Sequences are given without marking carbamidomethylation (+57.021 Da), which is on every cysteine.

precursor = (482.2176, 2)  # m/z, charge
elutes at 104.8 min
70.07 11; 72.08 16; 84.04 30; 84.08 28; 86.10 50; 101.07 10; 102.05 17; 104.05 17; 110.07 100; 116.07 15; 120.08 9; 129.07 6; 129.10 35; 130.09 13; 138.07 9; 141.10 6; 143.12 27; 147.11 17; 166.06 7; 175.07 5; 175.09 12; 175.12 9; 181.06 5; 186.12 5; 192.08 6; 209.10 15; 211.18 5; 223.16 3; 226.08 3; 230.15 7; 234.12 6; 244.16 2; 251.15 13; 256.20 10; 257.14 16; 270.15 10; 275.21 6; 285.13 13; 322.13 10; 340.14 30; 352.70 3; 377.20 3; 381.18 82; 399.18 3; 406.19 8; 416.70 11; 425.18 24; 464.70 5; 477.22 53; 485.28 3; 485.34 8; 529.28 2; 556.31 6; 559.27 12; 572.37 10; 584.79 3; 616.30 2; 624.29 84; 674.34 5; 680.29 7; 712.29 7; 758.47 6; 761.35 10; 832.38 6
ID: MAHFACAR [near certain, 99%]
Mods: only the fixed ones | Theoretical neutral mass: 962.4215 Da | Intensity explained: 50% | Cleavages seen: 6 of 7 | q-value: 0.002 | Order not shown by the fragments: C6-A7
Matched peaks: 175.12: y1, 406.19: y3, 477.22: y4, 624.29: y5, 761.35: y6, 381.18: y6 2+, 832.38: y7, 416.70: y7 2+, 340.14: b3, 322.13: b3-H2O, 175.09: a2, 209.10: int(AH), 257.14: int(HF-CO), 285.13: int(HF), 104.05: immonium M, 110.07: immonium H, 120.08: immonium F

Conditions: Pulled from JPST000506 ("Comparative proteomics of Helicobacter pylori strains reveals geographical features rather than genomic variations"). Sample conditions: organism: Helicobacter pylori. Peptides were generated by digestion with trypsin.